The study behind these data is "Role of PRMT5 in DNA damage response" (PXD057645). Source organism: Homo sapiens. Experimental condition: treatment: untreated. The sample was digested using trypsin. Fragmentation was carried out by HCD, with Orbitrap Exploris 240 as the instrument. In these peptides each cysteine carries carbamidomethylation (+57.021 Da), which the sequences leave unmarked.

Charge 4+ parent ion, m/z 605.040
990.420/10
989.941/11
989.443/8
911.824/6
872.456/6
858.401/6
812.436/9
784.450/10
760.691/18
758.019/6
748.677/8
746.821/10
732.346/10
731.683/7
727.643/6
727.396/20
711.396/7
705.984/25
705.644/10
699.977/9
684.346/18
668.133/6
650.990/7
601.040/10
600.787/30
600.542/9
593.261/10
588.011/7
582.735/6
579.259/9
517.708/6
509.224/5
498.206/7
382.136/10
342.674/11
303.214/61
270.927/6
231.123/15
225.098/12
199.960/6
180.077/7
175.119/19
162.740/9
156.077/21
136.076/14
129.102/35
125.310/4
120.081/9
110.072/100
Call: HSGSDRSSFSHYSGLKHEDKR (probable, 90%)
Molecular formula: C101H153N35O35
Monoisotopic mass: 2416.1268 Da
Intensity explained: 60%
Backbone bonds with an ion: 8 of 20
From protein: SERPINE1 mRNA-binding protein 1 (SERBP1, Q8NC51)
Protein's organism: Homo sapiens
Neutral mass: 2416.131 Da
Fragment assignments:
- 175.119: y1
- 303.214: y2
- 684.346: y5
- 342.674: y5^2+
- 812.436: y6
- 731.683: y19^3+
- 760.691: y20^3+
- 225.098: b2
- 593.261: b11^2+
- 746.821: b14^2+
- 498.206: b14^3+
- 705.644: b19^3+
- 858.401: b16-H2O^2+
- 600.542: parent-H2O^4+
- 600.787: parent-NH3^4+
- 382.136: int. HED
- 110.072: imm(H)
- 120.081: imm(F)
- 136.076: imm(Y)
- 601.040: parent-NH3^4+ 13C
- 705.984: b19^3+ 13C